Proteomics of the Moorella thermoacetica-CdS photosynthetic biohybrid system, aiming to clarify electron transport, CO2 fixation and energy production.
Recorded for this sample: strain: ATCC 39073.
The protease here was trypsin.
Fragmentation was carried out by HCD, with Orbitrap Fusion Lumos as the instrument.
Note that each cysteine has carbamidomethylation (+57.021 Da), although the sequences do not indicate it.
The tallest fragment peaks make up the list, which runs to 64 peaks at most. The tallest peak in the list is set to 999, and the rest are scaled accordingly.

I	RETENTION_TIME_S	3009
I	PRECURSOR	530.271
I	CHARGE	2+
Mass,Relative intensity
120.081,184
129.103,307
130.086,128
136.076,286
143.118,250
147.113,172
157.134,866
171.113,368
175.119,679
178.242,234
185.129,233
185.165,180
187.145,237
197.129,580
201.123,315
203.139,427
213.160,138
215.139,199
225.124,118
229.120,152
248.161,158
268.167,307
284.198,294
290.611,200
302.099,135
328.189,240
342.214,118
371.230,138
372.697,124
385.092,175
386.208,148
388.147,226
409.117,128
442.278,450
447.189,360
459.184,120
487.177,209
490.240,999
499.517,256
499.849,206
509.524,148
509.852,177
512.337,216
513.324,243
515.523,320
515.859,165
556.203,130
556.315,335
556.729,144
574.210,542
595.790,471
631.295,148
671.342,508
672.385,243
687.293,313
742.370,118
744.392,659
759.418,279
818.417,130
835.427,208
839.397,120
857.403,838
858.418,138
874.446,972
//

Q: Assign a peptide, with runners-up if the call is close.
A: VAISGQDADLA
Assignment confidence: 99%

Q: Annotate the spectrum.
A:
ion	m/z
y2	203.139
b2	171.113
b3	284.198
b4	371.230
b6	556.315
b7	671.342
b8	742.370
b9	857.403
y2-H2O	185.129
b9-H2O	839.397
a2	143.118

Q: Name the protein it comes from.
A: D-xylose-binding periplasmic protein (Moth_2022, Q2RGX1), residues 262 to 272.

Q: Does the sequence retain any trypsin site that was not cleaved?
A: No.

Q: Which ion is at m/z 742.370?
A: mz=742.370; ion=b8; description=the first 8 residues (VAISGQDA), charge 1+

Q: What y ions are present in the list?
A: y2.